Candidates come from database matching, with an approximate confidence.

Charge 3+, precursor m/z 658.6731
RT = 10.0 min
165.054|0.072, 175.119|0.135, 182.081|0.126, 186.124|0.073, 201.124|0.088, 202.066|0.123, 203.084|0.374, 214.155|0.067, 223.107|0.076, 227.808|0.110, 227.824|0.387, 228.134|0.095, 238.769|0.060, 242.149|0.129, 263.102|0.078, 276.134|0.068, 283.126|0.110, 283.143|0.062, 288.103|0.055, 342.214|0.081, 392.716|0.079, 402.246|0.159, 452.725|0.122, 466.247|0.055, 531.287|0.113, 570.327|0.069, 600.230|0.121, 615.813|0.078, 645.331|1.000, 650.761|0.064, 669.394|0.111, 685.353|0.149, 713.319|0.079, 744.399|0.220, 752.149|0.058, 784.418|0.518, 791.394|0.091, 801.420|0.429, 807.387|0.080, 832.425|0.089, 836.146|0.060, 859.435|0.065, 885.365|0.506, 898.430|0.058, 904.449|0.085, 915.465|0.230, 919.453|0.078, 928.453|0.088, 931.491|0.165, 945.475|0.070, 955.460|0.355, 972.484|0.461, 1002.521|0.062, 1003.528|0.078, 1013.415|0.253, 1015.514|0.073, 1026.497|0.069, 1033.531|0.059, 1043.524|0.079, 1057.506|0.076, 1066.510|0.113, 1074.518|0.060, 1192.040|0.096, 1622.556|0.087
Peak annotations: {"175.119": "y1 +R", "402.246": "y3 +NL", "531.287": "y4 +E", "645.331": "y5 +N", "744.399": "y6 +V", "801.420": "y7 +G", "915.465": "y8 +N", "972.484": "y9 +G", "1043.524": "y10 +A", "342.214": "b4", "570.327": "b6 +VE", "669.394": "b7 +V", "784.418": "b8 +D", "392.716": "b8^2", "931.491": "b9 +F", "466.247": "b9^2", "1002.521": "b10 +A", "615.813": "b13^2 +GNG", "898.430": "y8-NH3", "955.460": "y9-NH3", "1026.497": "y10-NH3", "186.124": "a3", "228.134": "internal NL", "263.102": "internal DF", "276.134": "internal FAG", "1003.528": "b10 iso1"}
Match: VGGKVEVDFAGNGVNENLR
Estimated confidence: very strong
Formula: C84H136N26O29 | Calculated monoisotopic mass: 1972.9967 Da | Intensity explained: 52% | Observed mass: 1972.997 Da | Order taken from the database: V1-K4, V5-E6, N17-L18

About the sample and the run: The sample was digested using trypsin. Which instrument? Orbitrap Exploris 240.